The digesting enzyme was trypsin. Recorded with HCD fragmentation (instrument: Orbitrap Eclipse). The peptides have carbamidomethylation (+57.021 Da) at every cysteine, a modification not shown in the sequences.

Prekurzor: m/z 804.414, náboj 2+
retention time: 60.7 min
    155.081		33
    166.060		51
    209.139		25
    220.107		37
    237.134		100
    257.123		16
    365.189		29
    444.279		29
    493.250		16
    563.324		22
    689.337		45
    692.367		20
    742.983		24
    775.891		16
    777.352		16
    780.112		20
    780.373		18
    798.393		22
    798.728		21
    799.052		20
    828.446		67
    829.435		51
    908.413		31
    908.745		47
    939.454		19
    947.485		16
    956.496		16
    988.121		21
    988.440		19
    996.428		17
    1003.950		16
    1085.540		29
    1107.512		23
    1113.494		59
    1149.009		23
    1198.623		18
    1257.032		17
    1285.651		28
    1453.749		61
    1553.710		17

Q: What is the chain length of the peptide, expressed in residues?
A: 16 amino acid residues.

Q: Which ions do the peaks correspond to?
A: b2+ = 155.081; y4+ = 444.279; y15++ = 775.891; b8+ = 780.373; y8+ = 828.446; y9+ = 956.496; y10+ = 1085.540; y11+ = 1198.623; y12+ = 1285.651; y14+ = 1453.749

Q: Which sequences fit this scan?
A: GPPASLEQPEASPISK
Confidence in the match: 0.99
Likely also present: VHQGAPLSEAPHDDAHGNFQYDHEAFLGR [z=4] - b2+ = 237.134; b3+ = 365.189; b5+ = 493.250; y5+ = 563.324; y6+ = 692.367; y9+ = 1107.512; y13+ = 1553.710